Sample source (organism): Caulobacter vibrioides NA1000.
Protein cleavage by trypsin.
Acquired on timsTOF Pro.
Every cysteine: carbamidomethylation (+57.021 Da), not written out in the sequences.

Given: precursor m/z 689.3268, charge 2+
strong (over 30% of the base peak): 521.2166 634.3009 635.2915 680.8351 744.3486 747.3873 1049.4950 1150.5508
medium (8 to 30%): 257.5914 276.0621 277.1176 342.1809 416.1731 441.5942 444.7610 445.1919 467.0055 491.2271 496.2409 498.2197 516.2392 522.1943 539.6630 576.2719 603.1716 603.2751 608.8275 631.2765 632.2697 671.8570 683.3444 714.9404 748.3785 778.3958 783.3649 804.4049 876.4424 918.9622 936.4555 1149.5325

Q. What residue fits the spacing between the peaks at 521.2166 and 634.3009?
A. Subtraction gives 113.0843, which matches the residue mass of leucine or isoleucine (L/I) (113.0841).

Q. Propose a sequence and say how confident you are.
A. VETDWILCDAR
Est. probability: 99%

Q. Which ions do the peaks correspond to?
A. b4 at 445.1919; y8-NH3^2 at 516.2392; y4 at 521.2166; b5 at 631.2765; y5 at 634.3009; b6 at 744.3486; y6 at 747.3873; y9 at 1149.5325

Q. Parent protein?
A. Acyl-CoA thioesterase II (CCNA_01877, A0A0H3C8E4), residues 237 to 247.

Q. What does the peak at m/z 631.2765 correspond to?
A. m/z 631.2765 = b5; the first 5 residues (VETDW), charge 1+.

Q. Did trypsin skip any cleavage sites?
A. There are none.

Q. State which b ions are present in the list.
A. b4, b5 and b6.